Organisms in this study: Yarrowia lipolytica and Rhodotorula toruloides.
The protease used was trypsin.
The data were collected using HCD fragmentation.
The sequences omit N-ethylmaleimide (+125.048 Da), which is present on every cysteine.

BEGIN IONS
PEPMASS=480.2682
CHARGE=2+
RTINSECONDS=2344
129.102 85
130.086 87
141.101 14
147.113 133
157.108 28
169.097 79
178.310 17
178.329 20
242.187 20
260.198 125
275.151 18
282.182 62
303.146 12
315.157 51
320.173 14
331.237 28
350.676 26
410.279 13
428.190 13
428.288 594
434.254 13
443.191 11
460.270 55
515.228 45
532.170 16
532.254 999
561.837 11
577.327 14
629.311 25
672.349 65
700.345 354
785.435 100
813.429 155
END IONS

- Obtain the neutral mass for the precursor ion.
  The expression (m/z − 1.00728) × 2 evaluates to 958.522 Da.

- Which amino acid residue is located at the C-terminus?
  Lysine (K)

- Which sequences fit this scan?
  RYPDPAIK
P(correct): 0.99

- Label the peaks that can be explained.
  129.10 y1-H2O, 130.09 y1-NH3, 141.10 internal-PA-CO, 147.11 y1, 169.10 internal-PA, 242.19 y2-H2O, 260.20 y2, 282.18 internal-PAI, 303.15 b2-NH3, 315.16 b5++, 320.17 b2, 331.24 y3, 350.68 b6++, 410.28 y4-H2O, 428.29 y4, 515.23 b4-NH3, 532.25 b4, 629.31 b5, 672.35 a6, 700.35 b6, 785.44 a7, 813.43 b7

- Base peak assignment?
  Peak at m/z 532.254, assigned b4: the first 4 residues (RYPD), charge 1+.

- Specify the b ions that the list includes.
  b2, b4, b5, b6 and b7.

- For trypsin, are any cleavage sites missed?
  Yes, 1: after R1.

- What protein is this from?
  40S ribosomal protein S4 (AAT19DRAFT_8696, A0A2T0AHZ5, Rhodotorula toruloides), residues 148 to 155; number of other genes with the same peptide: 2.